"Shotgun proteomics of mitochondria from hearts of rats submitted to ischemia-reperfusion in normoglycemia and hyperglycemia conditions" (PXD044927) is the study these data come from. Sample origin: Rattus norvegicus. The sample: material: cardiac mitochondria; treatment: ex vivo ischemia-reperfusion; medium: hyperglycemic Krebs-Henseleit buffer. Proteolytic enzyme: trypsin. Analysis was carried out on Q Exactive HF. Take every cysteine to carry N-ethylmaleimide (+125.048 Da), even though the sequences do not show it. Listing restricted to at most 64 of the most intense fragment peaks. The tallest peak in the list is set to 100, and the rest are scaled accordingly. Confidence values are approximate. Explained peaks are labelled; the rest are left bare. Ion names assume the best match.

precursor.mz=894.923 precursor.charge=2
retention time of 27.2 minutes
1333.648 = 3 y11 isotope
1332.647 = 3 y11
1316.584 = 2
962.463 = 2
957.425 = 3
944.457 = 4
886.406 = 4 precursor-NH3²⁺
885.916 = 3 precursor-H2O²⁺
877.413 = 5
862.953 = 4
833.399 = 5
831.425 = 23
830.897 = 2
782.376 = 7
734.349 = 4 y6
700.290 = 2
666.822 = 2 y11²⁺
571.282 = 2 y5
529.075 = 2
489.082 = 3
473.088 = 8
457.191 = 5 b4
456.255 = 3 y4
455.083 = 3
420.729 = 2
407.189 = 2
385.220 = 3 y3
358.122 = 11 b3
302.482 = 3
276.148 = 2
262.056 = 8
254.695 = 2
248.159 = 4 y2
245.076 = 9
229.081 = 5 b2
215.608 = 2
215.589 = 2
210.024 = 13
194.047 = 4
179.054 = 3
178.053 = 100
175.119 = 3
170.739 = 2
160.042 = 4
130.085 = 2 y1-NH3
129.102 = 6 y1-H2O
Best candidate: [+42.0106]-ADEVNEKQVYDAHTK (0.99)
Mods: acetylation on the N-terminus; Theoretical neutral mass: 1787.8326 Da; Intensity explained: 20%; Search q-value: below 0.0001; Precursor neutral mass: 1787.831 Da